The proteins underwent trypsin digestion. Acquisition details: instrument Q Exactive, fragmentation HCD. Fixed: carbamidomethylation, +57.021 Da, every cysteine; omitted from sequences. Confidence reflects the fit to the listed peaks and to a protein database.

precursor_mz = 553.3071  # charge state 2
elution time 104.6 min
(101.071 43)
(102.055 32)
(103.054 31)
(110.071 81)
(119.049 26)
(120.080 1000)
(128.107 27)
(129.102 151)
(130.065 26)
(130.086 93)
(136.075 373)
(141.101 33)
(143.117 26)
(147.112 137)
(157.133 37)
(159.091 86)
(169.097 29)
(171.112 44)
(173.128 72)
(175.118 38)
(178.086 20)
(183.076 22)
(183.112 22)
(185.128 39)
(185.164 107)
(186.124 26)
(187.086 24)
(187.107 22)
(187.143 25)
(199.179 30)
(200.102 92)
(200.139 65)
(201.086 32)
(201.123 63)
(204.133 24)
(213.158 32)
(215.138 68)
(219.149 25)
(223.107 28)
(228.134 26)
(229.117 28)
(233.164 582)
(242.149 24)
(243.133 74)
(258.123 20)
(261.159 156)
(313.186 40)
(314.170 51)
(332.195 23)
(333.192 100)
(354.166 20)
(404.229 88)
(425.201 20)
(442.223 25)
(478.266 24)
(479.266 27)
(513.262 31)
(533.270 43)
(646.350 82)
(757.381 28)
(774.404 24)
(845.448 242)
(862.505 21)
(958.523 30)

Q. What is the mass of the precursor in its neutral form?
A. 1104.600 Da, i.e. (m/z − 1.00728) × 2.

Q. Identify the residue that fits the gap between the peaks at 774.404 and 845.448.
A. Difference 71.044, in line with alanine (A) (residue mass 71.037).

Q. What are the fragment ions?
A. 147.112 -> y1 +K, 333.192 -> y2 +W, 404.229 -> y3 +A, 533.270 -> y4 +E, 646.350 -> y5 +L, 774.404 -> y6 +Q, 845.448 -> y7 +A, 958.523 -> y8 +L, 261.159 -> b2 +FL, 332.195 -> b3 +A, 129.102 -> y1-H2O, 130.086 -> y1-NH3, 757.381 -> y6-NH3, 233.164 -> a2, 157.133 -> LA-CO internal, 183.076 -> EA-H2O internal, 185.128 -> LA internal, 200.102 -> AQ internal, 201.086 -> EA internal, 215.138 -> LE-CO internal, 242.149 -> QL internal, 243.133 -> LE internal, 258.123 -> AW internal, 313.186 -> LAQ internal, 314.170 -> LEA internal, 101.071 -> imm Q, 102.055 -> imm E, 120.080 -> imm F, 159.091 -> imm W

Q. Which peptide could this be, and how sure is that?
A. FLAQLEAWK
Confidence: 99%

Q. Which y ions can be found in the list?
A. y1, y2, y3, y4, y5, y6, y7 and y8.

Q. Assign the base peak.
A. The annotation at m/z 120.080 is imm F, which stands for the immonium ion of phenylalanine.